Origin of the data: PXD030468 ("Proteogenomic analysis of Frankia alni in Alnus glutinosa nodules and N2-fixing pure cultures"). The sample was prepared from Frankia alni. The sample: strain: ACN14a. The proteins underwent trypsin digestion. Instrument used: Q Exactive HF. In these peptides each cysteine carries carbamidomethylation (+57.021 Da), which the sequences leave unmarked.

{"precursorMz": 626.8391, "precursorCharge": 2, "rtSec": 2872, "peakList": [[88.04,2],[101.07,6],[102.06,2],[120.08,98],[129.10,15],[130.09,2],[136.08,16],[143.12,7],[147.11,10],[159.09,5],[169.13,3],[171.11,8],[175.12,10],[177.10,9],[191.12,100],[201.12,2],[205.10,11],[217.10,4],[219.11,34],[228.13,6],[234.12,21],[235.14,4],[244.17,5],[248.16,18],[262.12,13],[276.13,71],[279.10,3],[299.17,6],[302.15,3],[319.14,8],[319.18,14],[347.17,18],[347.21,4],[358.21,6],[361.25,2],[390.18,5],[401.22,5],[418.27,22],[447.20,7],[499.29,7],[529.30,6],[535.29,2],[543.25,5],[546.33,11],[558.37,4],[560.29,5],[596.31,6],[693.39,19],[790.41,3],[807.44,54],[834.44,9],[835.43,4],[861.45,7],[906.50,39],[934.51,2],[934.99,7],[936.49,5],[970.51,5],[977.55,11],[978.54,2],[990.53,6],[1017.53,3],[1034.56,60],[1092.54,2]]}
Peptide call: AFGAVNFQGITK
P(correct): 0.99
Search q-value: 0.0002
Protein: Branched-chain amino acid ABC transporter (FRAAL0725, Q0RSR2)
Species: Frankia alni
Measured neutral mass: 1251.664 Da
Order not fixed by the main ion series: A1-F2, F7-Q8
Peak annotations: 101.07 = immonium Q, 120.08 = immonium F, 129.10 = y1-H2O, 130.09 = y1-NH3, 143.12 = int AV-CO, 147.11 = y1, 171.11 = int AV, 177.10 = int FG-CO, 191.12 = a2, 205.10 = int FG, 219.11 = b2, 228.13 = int GAV, 234.12 = int NF-CO, 248.16 = y2, 262.12 = int NF, 276.13 = b3, 299.17 = int QGI, 319.18 = a4, 347.17 = b4, 361.25 = y3, 390.18 = int NFQ, 418.27 = y4, 447.20 = int NFQG, 529.30 = y5-NH3, 543.25 = b6-NH3, 560.29 = b6, 693.39 = y6, 790.41 = y7-NH3, 807.44 = y7, 906.50 = y8, 1017.53 = y10-NH3, 1034.56 = y10